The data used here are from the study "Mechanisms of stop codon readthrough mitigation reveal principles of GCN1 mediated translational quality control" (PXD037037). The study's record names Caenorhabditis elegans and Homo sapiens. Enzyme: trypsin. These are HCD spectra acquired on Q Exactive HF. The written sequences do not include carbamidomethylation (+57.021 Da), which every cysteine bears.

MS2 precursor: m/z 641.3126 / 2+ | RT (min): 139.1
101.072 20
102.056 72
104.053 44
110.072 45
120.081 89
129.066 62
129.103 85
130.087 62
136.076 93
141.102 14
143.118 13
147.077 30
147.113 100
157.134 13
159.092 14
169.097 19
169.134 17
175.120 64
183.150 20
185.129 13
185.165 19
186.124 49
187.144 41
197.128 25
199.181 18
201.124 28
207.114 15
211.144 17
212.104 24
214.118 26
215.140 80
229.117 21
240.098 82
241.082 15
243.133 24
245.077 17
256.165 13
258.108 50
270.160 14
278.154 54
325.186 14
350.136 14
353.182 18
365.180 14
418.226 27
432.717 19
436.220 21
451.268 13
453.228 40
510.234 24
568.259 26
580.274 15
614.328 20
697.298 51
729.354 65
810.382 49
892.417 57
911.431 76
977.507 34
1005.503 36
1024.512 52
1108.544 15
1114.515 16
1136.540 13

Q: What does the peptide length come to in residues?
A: The peptide has 10 residues.

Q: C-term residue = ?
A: Arginine, symbol R.

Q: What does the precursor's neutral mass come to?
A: Take the m/z, subtract 1.00728, multiply what remains by 2, and you get 1280.611 Da.

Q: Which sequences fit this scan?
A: EQLTLEDFMR (near certain)

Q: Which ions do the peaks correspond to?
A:
imm(Q) 101.07
a1 102.06
imm(M) 104.05
imm(F) 120.08
y1 175.12
b2-H2O 240.10
b2-NH3 241.08
b2 258.11
b3-H2O 353.18
y3 453.23
y4 568.26
y5 697.30
y6 810.38
y7 911.43
y8 1024.51

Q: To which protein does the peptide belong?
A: Endocytosis protein RME-8 (rme-8, G5ED36, Caenorhabditis elegans), residues 214 to 223.

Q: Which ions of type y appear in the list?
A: y1, y3, y4, y5, y6, y7 and y8.

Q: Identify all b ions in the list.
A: b2.

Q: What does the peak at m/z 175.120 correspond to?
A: Identity of m/z 175.120: y1 - the last residue (R), charge 1+.